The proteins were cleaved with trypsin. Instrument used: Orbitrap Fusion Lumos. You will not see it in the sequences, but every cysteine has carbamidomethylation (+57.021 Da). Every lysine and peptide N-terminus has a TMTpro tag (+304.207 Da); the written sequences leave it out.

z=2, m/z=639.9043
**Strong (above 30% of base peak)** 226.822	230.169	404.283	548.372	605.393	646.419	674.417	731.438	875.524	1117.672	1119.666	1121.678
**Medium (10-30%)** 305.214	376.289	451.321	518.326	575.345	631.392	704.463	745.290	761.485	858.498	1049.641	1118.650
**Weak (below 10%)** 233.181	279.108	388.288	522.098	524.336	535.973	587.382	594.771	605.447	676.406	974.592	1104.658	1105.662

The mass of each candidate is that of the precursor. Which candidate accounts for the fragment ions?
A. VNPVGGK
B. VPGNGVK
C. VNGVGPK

C, peptide VNGVGPK.

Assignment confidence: 0.99
Ion assignments:
m/z 305.214: whole tag
m/z 376.289: a1
m/z 404.283: b1
m/z 451.321: y1
m/z 518.326: b2
m/z 548.372: y2
m/z 575.345: b3
m/z 587.382: y3-H2O
m/z 605.393: y3
m/z 631.392: parent-NH3 2+
m/z 646.419: a4
m/z 674.417: b4
m/z 704.463: y4
m/z 731.438: b5
m/z 761.485: y5
m/z 858.498: y6-NH3
m/z 875.524: y6